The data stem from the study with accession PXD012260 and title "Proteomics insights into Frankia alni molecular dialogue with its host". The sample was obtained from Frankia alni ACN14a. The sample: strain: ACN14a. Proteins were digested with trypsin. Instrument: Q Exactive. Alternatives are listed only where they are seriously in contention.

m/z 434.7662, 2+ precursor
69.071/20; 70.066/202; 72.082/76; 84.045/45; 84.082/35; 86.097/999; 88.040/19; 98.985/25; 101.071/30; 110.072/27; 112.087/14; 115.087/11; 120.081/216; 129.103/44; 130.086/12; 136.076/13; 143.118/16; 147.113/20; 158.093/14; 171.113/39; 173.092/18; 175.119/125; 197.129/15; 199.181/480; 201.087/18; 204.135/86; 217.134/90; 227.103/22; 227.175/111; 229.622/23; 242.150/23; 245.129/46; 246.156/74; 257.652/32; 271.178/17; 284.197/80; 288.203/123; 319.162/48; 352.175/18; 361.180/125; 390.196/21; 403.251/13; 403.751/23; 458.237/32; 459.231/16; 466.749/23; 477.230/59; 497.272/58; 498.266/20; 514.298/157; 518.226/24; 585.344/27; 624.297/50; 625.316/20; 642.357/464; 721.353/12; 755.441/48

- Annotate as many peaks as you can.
  y1 (175.119); y2 (288.203); y4 (514.298); y4^2 (257.652); y6 (642.357); y7 (755.441); b2 (227.175); b3 (284.197); y1-17 (158.093); y2-17 (271.178); y4-17 (497.272); a2 (199.181); internal LG-28 (143.118); internal LG (171.113); internal PE (227.103); internal LGA (242.150); imm(P) (70.066); imm(E-18) (84.045); imm(L/I) (86.097); imm(R-17) (112.087)

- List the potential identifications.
  * ILGAPELR	99%

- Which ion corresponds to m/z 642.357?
  The peak at m/z 642.357 is y6: the last 6 residues (GAPELR), charge 1+.